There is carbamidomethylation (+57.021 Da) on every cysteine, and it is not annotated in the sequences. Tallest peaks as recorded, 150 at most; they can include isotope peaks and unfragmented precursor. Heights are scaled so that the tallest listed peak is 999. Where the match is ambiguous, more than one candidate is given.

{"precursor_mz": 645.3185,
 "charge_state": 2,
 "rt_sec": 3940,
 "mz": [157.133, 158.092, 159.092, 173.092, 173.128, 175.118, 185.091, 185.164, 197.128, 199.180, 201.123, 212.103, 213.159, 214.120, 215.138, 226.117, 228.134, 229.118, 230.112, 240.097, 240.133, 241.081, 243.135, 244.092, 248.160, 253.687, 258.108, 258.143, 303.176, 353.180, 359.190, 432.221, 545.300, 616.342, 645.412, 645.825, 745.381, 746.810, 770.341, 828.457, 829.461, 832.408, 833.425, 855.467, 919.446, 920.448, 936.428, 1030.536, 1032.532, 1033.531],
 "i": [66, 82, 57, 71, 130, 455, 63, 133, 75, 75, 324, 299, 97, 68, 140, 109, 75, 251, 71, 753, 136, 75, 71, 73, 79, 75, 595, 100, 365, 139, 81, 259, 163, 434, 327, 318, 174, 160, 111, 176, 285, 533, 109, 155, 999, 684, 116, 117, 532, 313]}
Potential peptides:
1) EQLSSEAIEAGR	50%
2) EQLSSEALEAGR	50%
Leucine and isoleucine cannot be told apart here.
Fragment annotation (first sequence): y1-NH3 (158.092), internal LS-CO (173.128), y1 (175.118), internal LS (201.123), internal IE-CO (215.138), a2 (230.112), b2-H2O (240.097), b2-NH3 (241.081), internal IE (243.135), b2 (258.108), y3 (303.176), b3-H2O (353.180), y4 (432.221), y5 (545.300), y6 (616.342), y7 (745.381), y8 (832.408), y9 (919.446), y9 isotope (920.448), y10 (1032.532), y10 isotope (1033.531)

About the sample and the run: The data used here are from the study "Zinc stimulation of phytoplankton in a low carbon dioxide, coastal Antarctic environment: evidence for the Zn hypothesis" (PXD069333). Experimental condition: organism: marine phytoplankton community (marine metagenome); material: seawater particulate biomass on GFF filter; setting: coastal Antarctic surface ocean, shipboard incubation. Proteolysis was carried out with trypsin. Instrument used: Orbitrap Fusion.